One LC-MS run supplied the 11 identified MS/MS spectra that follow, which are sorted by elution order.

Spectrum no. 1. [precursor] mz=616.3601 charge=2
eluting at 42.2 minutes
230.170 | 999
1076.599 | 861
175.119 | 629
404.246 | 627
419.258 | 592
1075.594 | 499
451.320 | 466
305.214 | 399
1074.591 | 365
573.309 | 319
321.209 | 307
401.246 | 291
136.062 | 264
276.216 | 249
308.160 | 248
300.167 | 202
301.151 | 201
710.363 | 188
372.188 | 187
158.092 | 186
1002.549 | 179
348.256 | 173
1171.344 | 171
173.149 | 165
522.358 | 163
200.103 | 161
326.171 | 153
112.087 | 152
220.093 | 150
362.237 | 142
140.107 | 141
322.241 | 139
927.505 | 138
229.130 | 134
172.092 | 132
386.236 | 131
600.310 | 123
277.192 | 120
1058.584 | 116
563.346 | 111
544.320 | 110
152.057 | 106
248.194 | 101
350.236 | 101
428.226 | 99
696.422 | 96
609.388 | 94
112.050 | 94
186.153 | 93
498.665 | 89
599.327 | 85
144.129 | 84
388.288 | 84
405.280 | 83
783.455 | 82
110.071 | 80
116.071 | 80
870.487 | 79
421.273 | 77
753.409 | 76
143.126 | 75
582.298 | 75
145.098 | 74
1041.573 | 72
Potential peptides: {"[+304.2071]-GSSSSAK[+304.2071]": "90%"}
Modified residues: a TMTpro tag on the N-terminus and a TMTpro tag on K7
Elemental formula: C39[13C]14H92N10[15N]4O18
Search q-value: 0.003
Species: Homo sapiens
Annotated peaks: 305.214 cleaved tag | 362.237 b1 | 421.273 a2 | 451.320 y1 | 522.358 y2 | 609.388 y3 | 696.422 y4 | 710.363 b5 | 783.455 y5 | 870.487 y6

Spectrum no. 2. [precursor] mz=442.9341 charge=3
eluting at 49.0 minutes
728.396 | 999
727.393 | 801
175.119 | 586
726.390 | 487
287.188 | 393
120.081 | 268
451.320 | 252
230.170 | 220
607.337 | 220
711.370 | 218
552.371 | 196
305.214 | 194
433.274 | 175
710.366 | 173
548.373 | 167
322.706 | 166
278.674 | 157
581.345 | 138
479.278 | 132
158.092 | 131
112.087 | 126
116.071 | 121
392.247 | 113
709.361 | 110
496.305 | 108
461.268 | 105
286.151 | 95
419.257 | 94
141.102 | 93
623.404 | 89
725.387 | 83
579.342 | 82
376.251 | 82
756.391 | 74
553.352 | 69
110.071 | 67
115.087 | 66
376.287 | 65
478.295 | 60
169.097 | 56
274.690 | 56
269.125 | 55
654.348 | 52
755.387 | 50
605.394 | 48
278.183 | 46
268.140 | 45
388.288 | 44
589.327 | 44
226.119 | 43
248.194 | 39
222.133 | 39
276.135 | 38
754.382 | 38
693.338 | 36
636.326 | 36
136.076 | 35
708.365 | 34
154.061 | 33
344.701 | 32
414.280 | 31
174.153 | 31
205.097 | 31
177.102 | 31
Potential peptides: {"[+304.2071]-SSQPATK[+304.2071]": "90%"}
Modified residues: a TMTpro tag on the N-terminus and a TMTpro tag on K7
Elemental formula: C45[13C]14H101N11[15N]4O18
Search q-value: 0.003
Species: Homo sapiens
Annotated peaks: 305.214 cleaved tag | 392.247 b1 | 451.320 y1 | 461.268 b2-H2O | 479.278 b2 | 552.371 y2 | 579.342 a3 | 589.327 b3-H2O | 605.394 y3-H2O | 607.337 b3 | 623.404 y3

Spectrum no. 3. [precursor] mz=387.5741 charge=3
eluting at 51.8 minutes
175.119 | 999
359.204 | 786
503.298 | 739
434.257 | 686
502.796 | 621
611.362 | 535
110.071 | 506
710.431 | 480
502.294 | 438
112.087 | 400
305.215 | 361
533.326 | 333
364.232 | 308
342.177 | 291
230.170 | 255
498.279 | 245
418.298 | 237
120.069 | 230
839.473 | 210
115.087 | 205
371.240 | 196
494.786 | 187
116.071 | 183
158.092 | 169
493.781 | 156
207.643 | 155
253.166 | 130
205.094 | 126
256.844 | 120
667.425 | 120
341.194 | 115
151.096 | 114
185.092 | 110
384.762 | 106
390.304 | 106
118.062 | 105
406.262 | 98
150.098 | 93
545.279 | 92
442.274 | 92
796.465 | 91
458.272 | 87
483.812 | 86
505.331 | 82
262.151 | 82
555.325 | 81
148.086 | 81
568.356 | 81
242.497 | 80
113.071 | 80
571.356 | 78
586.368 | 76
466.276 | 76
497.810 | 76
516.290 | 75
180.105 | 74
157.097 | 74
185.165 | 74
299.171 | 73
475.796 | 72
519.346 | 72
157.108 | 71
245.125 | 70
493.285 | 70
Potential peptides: {"[+304.2071]-EVLRPSR": "99%"}
Modified residues: a TMTpro tag on the N-terminus
Elemental formula: C44[13C]7H90N14[15N]2O14
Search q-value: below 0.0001
Species: Homo sapiens
Annotated peaks: 112.087 R-NH3 immonium | 157.097 int PS-CO | 157.108 y1-H2O | 158.092 y1-NH3 | 175.119 y1 | 180.105 y3²⁺ | 185.092 int PS | 245.125 y2-NH3 | 262.151 y2 | 305.215 cleaved tag | 341.194 y3-H2O | 342.177 y3-NH3 | 359.204 y3 | 364.232 y6²⁺ | 406.262 a1 | 434.257 b1 | 498.279 y4-NH3 | 505.331 a2 | 533.326 b2 | 611.362 y5-NH3 | 710.431 y6-NH3

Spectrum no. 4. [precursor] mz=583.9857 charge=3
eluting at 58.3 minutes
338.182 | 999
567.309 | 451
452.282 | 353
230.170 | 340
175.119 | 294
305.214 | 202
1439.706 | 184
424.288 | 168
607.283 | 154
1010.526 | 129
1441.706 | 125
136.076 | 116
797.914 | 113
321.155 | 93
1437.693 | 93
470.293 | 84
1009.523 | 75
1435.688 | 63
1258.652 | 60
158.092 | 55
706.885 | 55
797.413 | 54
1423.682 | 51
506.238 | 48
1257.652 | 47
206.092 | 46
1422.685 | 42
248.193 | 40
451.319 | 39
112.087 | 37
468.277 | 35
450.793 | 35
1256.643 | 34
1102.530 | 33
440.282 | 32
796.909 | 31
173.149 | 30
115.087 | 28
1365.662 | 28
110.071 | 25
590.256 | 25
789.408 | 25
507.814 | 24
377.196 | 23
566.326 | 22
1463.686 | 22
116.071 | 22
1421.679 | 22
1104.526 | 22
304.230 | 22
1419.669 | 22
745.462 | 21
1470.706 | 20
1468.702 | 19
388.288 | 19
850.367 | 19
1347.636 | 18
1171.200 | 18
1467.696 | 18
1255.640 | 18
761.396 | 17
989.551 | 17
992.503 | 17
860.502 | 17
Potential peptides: {"[+304.2071]-YK[+304.2071]NEGPDYR": "99%"}
Modified residues: a TMTpro tag on the N-terminus and a TMTpro tag on K2
Elemental formula: C66[13C]14H122N16[15N]4O23
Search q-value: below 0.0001
Species: Homo sapiens
Annotated peaks: 112.087 R-NH3 immonium | 136.076 Y immonium | 158.092 y1-NH3 | 175.119 y1 | 305.214 cleaved tag | 321.155 y2-NH3 | 338.182 y2 | 440.282 a1 | 450.793 b2²⁺ | 468.277 b1 | 507.814 b3²⁺ | 590.256 y5-NH3 | 607.283 y5 | 706.885 b7²⁺ | 850.367 y7

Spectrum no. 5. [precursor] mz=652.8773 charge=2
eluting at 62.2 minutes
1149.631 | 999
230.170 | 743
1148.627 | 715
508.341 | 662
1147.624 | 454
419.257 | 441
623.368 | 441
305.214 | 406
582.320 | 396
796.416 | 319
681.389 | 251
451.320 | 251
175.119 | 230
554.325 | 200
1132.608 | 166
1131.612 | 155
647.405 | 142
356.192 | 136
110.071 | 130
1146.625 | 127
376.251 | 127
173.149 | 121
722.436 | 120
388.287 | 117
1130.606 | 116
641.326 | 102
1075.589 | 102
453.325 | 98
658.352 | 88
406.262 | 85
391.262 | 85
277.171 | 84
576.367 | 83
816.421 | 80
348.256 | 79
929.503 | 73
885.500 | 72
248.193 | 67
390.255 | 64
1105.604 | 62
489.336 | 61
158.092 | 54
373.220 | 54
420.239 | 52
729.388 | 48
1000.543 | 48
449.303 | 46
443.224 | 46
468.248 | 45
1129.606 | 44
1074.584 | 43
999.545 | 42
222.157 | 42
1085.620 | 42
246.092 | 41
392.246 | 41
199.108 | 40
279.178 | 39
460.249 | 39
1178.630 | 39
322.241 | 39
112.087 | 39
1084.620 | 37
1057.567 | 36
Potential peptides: {"[+304.2071]-AISAPTSPTR": "90%"}
Modified residues: a TMTpro tag on the N-terminus
Elemental formula: C50[13C]7H98N14[15N]2O18
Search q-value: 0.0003
Species: Homo sapiens
Annotated peaks: 112.087 R-NH3 immonium | 158.092 y1-NH3 | 175.119 y1 | 305.214 cleaved tag | 348.256 a1 | 356.192 y3-NH3 | 373.220 y3 | 376.251 b1 | 443.224 y4-NH3 | 460.249 y4 | 489.336 b2 | 576.367 b3 | 641.326 y6-NH3 | 647.405 b4 | 658.352 y6 | 729.388 y7 | 816.421 y8 | 929.503 y9

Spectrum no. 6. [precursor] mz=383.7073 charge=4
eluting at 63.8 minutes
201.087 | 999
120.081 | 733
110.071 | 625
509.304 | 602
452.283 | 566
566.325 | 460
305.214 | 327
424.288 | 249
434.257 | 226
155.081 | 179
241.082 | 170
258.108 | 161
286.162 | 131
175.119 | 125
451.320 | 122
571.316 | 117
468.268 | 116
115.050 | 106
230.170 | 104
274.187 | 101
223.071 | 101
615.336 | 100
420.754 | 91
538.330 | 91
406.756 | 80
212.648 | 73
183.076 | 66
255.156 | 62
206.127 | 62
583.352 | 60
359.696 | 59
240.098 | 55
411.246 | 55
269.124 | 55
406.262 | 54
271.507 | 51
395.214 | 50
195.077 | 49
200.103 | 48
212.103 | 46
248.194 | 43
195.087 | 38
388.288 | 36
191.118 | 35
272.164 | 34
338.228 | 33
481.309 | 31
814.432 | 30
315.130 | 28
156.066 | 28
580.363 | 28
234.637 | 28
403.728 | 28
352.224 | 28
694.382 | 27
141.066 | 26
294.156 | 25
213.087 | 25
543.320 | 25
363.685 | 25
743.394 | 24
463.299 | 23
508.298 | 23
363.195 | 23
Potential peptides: {"[+304.2071]-EHFAQFGHVR": "99%"}
Modified residues: a TMTpro tag on the N-terminus
Elemental formula: C64[13C]7H103N19[15N]2O17
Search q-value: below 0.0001
Species: Homo sapiens
Annotated peaks: 110.071 H immonium | 120.081 F immonium | 175.119 y1 | 206.127 y3²⁺ | 234.637 y4²⁺ | 274.187 y2 | 286.162 b2²⁺ | 294.156 int GHV | 305.214 cleaved tag | 359.696 b3²⁺ | 363.685 y6-NH3²⁺ | 395.214 b4²⁺ | 406.262 a1 | 411.246 y3 | 434.257 b1 | 468.268 y4 | 543.320 a2 | 571.316 b2 | 615.336 y5 | 743.394 y6 | 814.432 y7

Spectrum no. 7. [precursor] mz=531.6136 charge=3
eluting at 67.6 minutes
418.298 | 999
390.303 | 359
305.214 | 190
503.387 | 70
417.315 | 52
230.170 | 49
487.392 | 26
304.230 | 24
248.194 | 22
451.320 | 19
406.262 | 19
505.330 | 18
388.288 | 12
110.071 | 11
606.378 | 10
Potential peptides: {"[+304.2071]-TVTC[+57.0215]M[+15.9949]DNK[+304.2071]": "90%"}
Modified residues: a TMTpro tag on the N-terminus, carbamidomethylation on C4, oxidation on M5 and a TMTpro tag on K8
Elemental formula: C53[13C]14H115N13[15N]4O22S2
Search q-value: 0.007
Species: Homo sapiens
Annotated peaks: 305.214 cleaved tag | 406.262 b1 | 451.320 y1 | 505.330 b2 | 606.378 b3

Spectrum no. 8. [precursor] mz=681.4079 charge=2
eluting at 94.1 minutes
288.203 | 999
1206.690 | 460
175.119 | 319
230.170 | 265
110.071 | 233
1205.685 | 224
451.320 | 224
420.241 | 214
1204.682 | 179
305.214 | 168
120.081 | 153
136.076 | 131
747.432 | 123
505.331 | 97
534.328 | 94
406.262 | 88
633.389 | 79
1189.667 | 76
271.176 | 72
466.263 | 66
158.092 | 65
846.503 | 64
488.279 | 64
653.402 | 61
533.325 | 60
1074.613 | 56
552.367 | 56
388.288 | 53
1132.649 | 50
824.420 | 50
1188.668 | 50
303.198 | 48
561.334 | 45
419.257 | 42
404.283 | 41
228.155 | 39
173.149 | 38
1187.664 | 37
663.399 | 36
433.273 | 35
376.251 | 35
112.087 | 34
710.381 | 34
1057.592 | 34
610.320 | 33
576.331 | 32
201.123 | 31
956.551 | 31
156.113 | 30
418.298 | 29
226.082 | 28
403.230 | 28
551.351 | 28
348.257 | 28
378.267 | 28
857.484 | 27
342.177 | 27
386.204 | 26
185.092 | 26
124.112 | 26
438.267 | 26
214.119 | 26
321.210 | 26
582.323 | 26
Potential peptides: {"[+304.2071]-TVQNVLDLR": "99%"}
Modified residues: a TMTpro tag on the N-terminus
Elemental formula: C53[13C]7H105N15[15N]2O18
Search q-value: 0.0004
Species: Homo sapiens
Annotated peaks: 112.087 R-NH3 immonium | 158.092 y1-NH3 | 175.119 y1 | 271.176 y2-NH3 | 288.203 y2 | 305.214 cleaved tag | 342.177 int VQN | 378.267 a1 | 386.204 y3-NH3 | 403.230 y3 | 406.262 b1 | 420.241 y7-H2O²⁺ | 505.331 b2 | 633.389 b3 | 747.432 b4 | 846.503 b5 | 857.484 y7 | 956.551 y8 | 1057.592 b7-NH3 | 1074.613 b7

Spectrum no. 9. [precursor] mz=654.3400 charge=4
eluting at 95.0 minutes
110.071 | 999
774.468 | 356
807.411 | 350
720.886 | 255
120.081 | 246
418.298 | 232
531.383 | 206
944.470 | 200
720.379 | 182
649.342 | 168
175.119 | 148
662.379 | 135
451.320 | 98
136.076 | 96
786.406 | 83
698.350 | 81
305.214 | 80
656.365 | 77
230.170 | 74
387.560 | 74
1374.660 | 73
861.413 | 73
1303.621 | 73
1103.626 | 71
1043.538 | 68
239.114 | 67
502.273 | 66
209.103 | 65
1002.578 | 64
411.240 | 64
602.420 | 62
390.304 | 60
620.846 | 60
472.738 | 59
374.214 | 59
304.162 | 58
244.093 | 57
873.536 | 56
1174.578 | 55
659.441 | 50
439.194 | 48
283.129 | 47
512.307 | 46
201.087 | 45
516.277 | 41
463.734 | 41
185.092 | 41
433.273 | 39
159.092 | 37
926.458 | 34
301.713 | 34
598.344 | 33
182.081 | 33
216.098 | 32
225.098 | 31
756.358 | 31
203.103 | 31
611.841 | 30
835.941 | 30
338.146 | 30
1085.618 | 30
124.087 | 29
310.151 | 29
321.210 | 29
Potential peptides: {"[+304.2071]-ILAGDVETHAEMVHSAFQAQR": "99%"}
Modified residues: a TMTpro tag on the N-terminus
Elemental formula: C107[13C]7H181N31[15N]2O35S
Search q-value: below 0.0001
Species: Homo sapiens
Annotated peaks: 110.071 H immonium | 120.081 F immonium | 175.119 y1 | 201.087 int AE | 209.103 int HA | 225.098 int HS | 239.114 int TH | 244.093 int AGD | 305.214 cleaved tag | 310.151 int THA | 338.146 int HAE | 374.214 y3 | 390.304 a1 | 418.298 b1 | 439.194 int ETHA | 463.734 y8-H2O²⁺ | 472.738 y8²⁺ | 502.273 y4 | 531.383 b2 | 602.420 b3 | 611.841 b9-H2O²⁺ | 620.846 b9²⁺ | 649.342 y5 | 656.365 b10²⁺ | 659.441 b4 | 720.379 y6 | 720.886 b11²⁺ | 756.358 y13²⁺ | 774.468 b5 | 786.406 b12²⁺ | 807.411 y7 | 835.941 b13²⁺ | 873.536 b6 | 926.458 y8-H2O | 944.470 y8 | 1002.578 b7 | 1043.538 y9 | 1085.618 b8-H2O | 1103.626 b8 | 1174.578 y10 | 1303.621 y11 | 1374.660 y12

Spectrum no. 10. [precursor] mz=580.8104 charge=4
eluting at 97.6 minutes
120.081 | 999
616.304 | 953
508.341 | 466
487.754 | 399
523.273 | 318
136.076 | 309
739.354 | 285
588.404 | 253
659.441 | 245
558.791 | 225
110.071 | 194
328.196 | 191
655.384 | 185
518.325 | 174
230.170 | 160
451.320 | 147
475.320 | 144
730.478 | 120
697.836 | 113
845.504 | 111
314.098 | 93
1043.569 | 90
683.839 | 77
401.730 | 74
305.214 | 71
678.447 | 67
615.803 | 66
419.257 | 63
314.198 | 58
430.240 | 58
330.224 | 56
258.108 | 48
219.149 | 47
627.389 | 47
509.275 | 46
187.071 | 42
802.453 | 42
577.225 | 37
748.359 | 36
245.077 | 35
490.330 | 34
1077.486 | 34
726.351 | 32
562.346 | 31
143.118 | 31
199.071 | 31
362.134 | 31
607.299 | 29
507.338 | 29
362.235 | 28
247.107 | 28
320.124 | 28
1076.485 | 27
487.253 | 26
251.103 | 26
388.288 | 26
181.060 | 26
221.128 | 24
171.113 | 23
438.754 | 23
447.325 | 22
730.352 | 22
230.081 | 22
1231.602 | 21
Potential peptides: {"[+304.2071]-NVHFGDAADYTFVAGK[+304.2071]": "99%"}
Modified residues: a TMTpro tag on the N-terminus and a TMTpro tag on K16
Elemental formula: C94[13C]14H160N22[15N]4O30
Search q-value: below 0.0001
Species: Homo sapiens
Annotated peaks: 110.071 H immonium | 120.081 F immonium | 136.076 Y immonium | 143.118 int VA-CO | 171.113 int VA | 187.071 int DA | 258.108 int DAA | 305.214 cleaved tag | 320.124 int FGD | 328.196 b3²⁺ | 401.730 b4²⁺ | 419.257 b1 | 430.240 b5²⁺ | 451.320 y1 | 487.754 b6²⁺ | 490.330 a2 | 508.341 y2 | 518.325 b2 | 523.273 b7²⁺ | 558.791 b8²⁺ | 562.346 y3-NH3 | 607.299 b9-H2O²⁺ | 616.304 b9²⁺ | 627.389 a3 | 655.384 b3 | 678.447 y4 | 697.836 b10²⁺ | 739.354 b11-H2O²⁺ | 748.359 b11²⁺ | 802.453 b4 | 1231.602 b9

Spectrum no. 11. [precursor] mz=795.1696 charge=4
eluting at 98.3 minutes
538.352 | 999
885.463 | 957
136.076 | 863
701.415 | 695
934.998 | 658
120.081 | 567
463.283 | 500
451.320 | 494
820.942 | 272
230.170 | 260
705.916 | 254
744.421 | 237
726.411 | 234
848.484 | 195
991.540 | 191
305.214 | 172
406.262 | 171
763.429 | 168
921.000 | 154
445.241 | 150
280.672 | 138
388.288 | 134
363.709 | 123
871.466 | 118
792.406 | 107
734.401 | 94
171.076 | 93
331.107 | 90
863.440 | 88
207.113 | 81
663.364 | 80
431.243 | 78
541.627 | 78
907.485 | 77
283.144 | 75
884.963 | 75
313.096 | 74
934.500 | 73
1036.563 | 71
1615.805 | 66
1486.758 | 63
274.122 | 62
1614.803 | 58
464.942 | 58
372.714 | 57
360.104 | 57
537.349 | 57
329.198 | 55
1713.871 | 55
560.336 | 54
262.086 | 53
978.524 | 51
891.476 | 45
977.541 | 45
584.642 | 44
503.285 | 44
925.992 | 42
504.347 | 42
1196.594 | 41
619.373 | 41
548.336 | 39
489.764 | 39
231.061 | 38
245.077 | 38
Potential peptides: {"[+304.2071]-TGPPSYAK[+304.2071]DDEVIC[+57.0215]TSFYSK[+304.2071]": "99%"}
Modified residues: a TMTpro tag on the N-terminus, a TMTpro tag on K8, carbamidomethylation on C14 and a TMTpro tag on K20
Elemental formula: C124[13C]21H224N26[15N]6O44S
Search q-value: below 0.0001
Species: Homo sapiens
Annotated peaks: 120.081 F immonium | 136.076 Y immonium | 231.061 int DD | 245.077 int DE | 262.086 int C[+57.0215]T | 274.122 int IC[+57.0215] | 305.214 cleaved tag | 360.104 int DDE | 406.262 b1 | 451.320 y1 | 463.283 b2 | 504.347 int AK[+304.2071] | 538.352 y2 | 548.336 int K[+304.2071]D | 560.336 b3 | 619.373 int AK[+304.2071]D | 663.364 int K[+304.2071]DD | 701.415 y3 | 705.916 b8²⁺ | 726.411 b5-H2O | 734.401 int AK[+304.2071]DD | 744.421 b5 | 763.429 b9²⁺ | 792.406 int K[+304.2071]DDE | 820.942 b10²⁺ | 848.484 y4 | 885.463 b11²⁺ | 907.485 b6 | 925.992 b12-H2O²⁺ | 934.998 b12²⁺ | 978.524 b7 | 991.540 b13²⁺ | 1036.563 y6 | 1196.594 y7

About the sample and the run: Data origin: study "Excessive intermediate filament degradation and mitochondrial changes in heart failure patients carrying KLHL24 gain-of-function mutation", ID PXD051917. The sample material stems from Homo sapiens. Proteins were cut into peptides with trypsin. Recorded with HCD fragmentation (instrument: Orbitrap Exploris 480).